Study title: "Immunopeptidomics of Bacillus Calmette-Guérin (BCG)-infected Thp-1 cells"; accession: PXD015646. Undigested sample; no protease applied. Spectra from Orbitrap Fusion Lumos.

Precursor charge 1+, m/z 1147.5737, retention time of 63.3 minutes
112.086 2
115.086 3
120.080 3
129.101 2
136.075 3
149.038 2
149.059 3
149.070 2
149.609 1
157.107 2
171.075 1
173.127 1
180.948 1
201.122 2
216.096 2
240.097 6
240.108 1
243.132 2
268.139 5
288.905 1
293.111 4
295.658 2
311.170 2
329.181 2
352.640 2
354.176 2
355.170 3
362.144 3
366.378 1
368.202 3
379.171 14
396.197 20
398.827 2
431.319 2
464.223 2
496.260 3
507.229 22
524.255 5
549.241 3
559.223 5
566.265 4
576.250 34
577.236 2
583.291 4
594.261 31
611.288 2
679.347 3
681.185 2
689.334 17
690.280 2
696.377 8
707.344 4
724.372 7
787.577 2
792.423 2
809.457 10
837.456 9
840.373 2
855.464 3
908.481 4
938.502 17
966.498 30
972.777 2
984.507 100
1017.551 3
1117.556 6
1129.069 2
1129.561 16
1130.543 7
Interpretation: [Gln->pyro-Glu]-QQRQSLIEY
Reliability: 99%
PTMs: cyclisation to pyroglutamate on the N-terminus | Error: -0.4 ppm | Share of listed intensity explained: 46% | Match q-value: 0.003
Peak assignments: 112.086 imm(R-NH3) | 136.075 imm(Y) | 240.097 b_2 | 293.111 y_2-H2O | 311.170 QSL-H2O internal | 329.181 QSL internal | 368.202 a_3 | 396.197 b_3 | 496.260 a_4 | 507.229 b_4-NH3 | 524.255 b_4 | 583.291 a_5 | 594.261 b_5-NH3 | 611.288 b_5 | 696.377 a_6 | 707.344 b_6-NH3 | 724.372 b_6 | 809.457 a_7 | 837.456 b_7 | 908.481 y_7 | 938.502 a_8 | 966.498 b_8 | 1129.561 parent-H2O | 1130.543 parent-NH3